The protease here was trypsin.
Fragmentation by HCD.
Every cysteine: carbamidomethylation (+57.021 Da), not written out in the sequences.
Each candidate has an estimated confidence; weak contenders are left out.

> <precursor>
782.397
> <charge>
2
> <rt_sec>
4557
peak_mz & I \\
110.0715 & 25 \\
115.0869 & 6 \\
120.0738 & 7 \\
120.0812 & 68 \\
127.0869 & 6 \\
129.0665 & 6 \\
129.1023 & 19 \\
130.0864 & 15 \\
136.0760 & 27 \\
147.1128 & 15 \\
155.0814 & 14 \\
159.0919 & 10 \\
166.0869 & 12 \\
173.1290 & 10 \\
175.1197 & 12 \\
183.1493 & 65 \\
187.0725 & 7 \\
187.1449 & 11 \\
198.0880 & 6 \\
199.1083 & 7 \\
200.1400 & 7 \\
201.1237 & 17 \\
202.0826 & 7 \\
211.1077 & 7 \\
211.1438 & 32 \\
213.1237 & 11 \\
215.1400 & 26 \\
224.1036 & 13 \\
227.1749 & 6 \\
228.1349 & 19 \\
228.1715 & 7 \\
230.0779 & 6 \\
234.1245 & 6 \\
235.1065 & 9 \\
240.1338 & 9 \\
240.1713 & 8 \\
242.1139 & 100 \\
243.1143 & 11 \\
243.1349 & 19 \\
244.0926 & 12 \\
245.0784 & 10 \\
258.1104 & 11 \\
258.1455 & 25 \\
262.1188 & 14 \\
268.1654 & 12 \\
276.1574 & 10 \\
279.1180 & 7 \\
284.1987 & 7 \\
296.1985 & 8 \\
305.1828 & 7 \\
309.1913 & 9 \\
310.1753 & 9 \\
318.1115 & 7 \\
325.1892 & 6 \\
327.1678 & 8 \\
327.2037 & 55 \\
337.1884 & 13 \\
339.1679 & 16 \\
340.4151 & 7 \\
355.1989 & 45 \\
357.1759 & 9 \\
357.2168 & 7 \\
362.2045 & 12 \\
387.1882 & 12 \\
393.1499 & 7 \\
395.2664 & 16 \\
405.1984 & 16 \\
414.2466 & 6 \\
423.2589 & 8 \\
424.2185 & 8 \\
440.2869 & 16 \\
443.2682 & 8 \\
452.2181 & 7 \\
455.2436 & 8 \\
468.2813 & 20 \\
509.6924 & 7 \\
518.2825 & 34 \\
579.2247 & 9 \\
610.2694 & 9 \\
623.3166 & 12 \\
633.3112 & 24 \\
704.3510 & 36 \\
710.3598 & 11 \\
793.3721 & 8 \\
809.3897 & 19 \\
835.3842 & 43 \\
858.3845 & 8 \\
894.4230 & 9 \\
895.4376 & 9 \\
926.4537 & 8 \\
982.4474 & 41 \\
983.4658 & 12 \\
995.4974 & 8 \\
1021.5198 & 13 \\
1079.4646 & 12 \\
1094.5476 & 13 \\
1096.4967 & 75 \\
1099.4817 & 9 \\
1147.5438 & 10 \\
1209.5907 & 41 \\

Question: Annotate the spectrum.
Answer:
147.1128  y1
276.1574  y2
405.1984  y3
518.2825  y4
633.3112  y5
704.3510  y6
835.3842  y7
982.4474  y8
1096.4967  y9
1209.5907  y10
710.3598  y12^2+
242.1139  b3
355.1989  b4
468.2813  b5
129.1023  y1-18
130.0864  y1-17
258.1455  y2-18
387.1882  y3-18
1079.4646  y9-17
224.1036  b3-18
337.1884  b4-18
327.2037  a4
440.2869  a5
127.0869  GP-28 internal
155.0814  GP internal
183.1493  PL-28 internal
187.0725  AD internal
200.1400  LN-28 internal
211.1438  PL internal
215.1400  LE-28 internal
227.1749  LL internal
228.1349  LN internal
234.1245  NF-28 internal
243.1349  LE internal
262.1188  NF internal
268.1654  GPL internal
279.1180  FM internal
318.1115  MAD internal
120.0812  Imm-F

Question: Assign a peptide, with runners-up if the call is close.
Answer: SGPLLNFMADLEEK
Chance of being right: 90%
Other contenders: none in contention

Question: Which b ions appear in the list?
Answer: b3, b4 and b5.

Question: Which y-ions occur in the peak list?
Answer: y1, y2, y3, y4, y5, y6, y7, y8, y9, y10 and y12.

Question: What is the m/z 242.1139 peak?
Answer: The peak at m/z 242.1139 is the ion b3, which here means the first 3 residues (SGP), charge 1+.